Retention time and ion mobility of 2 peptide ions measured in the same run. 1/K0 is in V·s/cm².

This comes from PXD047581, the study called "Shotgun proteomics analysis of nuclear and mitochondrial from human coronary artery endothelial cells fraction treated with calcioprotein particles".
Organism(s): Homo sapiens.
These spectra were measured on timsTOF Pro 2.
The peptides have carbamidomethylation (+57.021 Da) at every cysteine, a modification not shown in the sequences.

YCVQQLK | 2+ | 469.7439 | 12.0 min | 0.833
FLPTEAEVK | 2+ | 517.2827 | 19.5 min | 0.863